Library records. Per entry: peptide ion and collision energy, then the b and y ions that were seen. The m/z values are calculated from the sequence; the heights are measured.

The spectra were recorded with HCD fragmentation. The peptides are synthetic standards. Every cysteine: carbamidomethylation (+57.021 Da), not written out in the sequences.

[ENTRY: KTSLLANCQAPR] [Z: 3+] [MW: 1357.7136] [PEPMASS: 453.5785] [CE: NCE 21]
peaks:
136.589,30(y2(2+))  172.108,30(y3(2+))  175.119,70(y1)  230.150,30(b2)  236.137,40(y4(2+))  272.172,559(y2)  307.697,100(b6(2+))  316.153,340(y5(2+))  343.209,999(y3)  364.719,140(b7(2+))
373.174,280(y6(2+))  408.693,140(y7(2+))  430.266,410(b4)  444.734,360(b8(2+))  465.235,60(y8(2+))  471.267,669(y4)  508.763,60(b9(2+))  521.777,30(y9(2+))  543.350,739(b5)  544.282,30(b10(2+))
614.387,470(b6)  631.298,370(y5)  728.430,170(b7)  745.341,170(y6)  816.378,60(y7)  888.461,40(b8)

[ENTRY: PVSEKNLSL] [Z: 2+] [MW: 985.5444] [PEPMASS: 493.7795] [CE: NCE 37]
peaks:
132.102,683(y1)  197.128,999(b2)  219.134,673(y2)  284.160,275(b3)  328.174,61(b6(2+))  413.203,194(b4)  541.298,265(b5)  574.356,306(y5)  655.341,235(b6)  768.425,82(b7)
790.430,336(y7)  855.457,51(b8)  889.499,112(y8)

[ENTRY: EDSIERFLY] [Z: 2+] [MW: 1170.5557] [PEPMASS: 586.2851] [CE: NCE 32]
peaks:
182.081,999(y1)  245.077,160(b2)  295.165,819(y2)  598.335,190(y4)  727.377,619(y5)  730.337,120(b6)  840.461,210(y6)  877.405,120(b7)  927.493,490(y7)  1042.520,70(y8)

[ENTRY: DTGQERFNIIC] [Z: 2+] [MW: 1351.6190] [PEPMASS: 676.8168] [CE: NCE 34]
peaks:
179.048,999(y1)  217.082,70(b2)  292.133,240(y2)  402.162,10(b4)  474.712,70(b8(2+))  531.254,50(b9(2+))  687.306,40(b6)  822.429,10(y6)  834.374,30(b7)  948.417,280(b8)
951.472,20(y7)  1061.501,310(b9)  1136.552,30(y9)  1174.585,110(b10)

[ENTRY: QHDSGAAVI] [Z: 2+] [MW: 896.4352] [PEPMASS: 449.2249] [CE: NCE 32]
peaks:
132.102,679(y1)  231.170,200(y2)  266.125,130(b2)  381.152,80(b3)  468.184,70(b4)  525.205,60(b5)  596.242,509(b6)  667.279,999(b7)  766.348,180(b8)

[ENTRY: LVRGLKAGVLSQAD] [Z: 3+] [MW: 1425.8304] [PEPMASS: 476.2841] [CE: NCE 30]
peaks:
134.045,999(y1)  205.082,420(y2)  213.160,50(b2)  270.187,20(b5(2+))  334.234,20(b6(2+))  369.261,50(b3)  369.753,20(b7(2+))  398.264,20(b8(2+))  447.798,250(b9(2+))  504.340,370(b10(2+))
539.366,300(b5)  547.856,310(b11(2+))  611.885,350(b12(2+))  647.404,80(b13(2+))  667.461,100(b6)  738.498,60(b7)  795.520,50(b8)  894.588,70(b9)  1007.672,40(b10)

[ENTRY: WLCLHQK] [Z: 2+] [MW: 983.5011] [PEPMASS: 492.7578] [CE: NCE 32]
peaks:
147.113,130(y1)  275.171,120(y2)  300.171,150(b2)  343.176,40(y5(2+))  399.718,50(y6(2+))  412.230,300(y3)  460.201,80(b3)  525.314,130(y4)  685.345,999(y5)  710.344,60(b5)
798.429,579(y6)  838.403,30(b6)

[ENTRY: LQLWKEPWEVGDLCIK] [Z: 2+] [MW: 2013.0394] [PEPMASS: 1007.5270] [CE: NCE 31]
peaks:
147.113,80(y1)  242.150,999(b2)  260.197,110(y2)  355.234,529(b3)  420.228,200(y3)  533.312,260(y4)  541.313,160(b4)  605.816,20(b9(2+))  608.805,30(y10(2+))  648.339,50(y5)
655.351,20(b10(2+))  669.408,30(b5)  705.360,300(y6)  737.374,40(y12(2+))  741.375,30(b12(2+))  798.451,300(b6)  804.428,200(y7)  830.414,40(y13(2+))  886.956,30(y14(2+))  895.504,10(b7)
933.471,120(y8)  934.474,40(b15(2+))  950.985,10(y15(2+))  1081.583,30(b8)  1119.550,50(y9)  1210.625,30(b9)  1216.603,739(y10)  1309.694,30(b10)  1345.646,210(y11)  1473.741,170(y12)
1481.742,20(b12)  1594.826,10(b13)  1659.820,80(y13)  1772.904,40(y14)

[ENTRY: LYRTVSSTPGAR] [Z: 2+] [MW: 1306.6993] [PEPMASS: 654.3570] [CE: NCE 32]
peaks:
175.119,759(y1)  277.155,210(b2)  400.230,360(y4)  433.256,450(b3)  501.278,150(y5)  503.272,70(b9(2+))  516.283,180(y10(2+))  534.303,80(b4)  588.310,250(y6)  597.815,170(y11(2+))
675.342,669(y7)  774.410,440(y8)  807.436,110(b7)  875.458,999(y9)  908.484,819(b8)  1062.558,170(b10)  1133.595,400(b11)

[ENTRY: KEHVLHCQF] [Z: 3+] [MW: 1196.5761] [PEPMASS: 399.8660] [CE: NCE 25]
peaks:
166.086,999(y1)  198.106,70(b3(2+))  258.145,50(b2)  372.711,360(b6(2+))  395.204,280(b3)  452.727,659(b7(2+))  516.756,859(b8(2+))  607.356,110(b5)  704.318,60(y5)  744.415,120(b6)
803.387,40(y6)  904.446,90(b7)

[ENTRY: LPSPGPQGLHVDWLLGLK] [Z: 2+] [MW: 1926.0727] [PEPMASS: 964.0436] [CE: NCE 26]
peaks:
729.466,100(y6)  815.459,999(y15(2+))  834.449,100(b16(2+))  858.975,500(y16(2+))  890.991,100(b17(2+))  907.502,200(y17(2+))

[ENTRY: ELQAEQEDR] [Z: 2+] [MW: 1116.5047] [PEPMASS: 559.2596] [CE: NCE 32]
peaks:
175.119,230(y1)  243.134,90(b2)  290.146,150(y2)  371.193,60(b3)  419.188,200(y3)  547.247,360(y4)  676.290,440(y5)  747.327,999(y6)  875.385,450(y7)

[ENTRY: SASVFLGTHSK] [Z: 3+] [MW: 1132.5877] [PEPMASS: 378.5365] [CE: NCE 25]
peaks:
147.113,40(y1)  159.076,539(b2)  234.145,100(y2)  246.108,80(b3)  265.140,40(y5(2+))  321.682,50(y6(2+))  345.177,50(b4)  371.204,120(y3)  395.216,410(y7(2+))  444.751,40(y8(2+))
472.251,70(y4)  488.267,120(y9(2+))  492.245,30(b5)  523.785,30(y10(2+))  529.273,999(y5)  642.357,589(y6)  789.425,849(y7)  888.494,10(y8)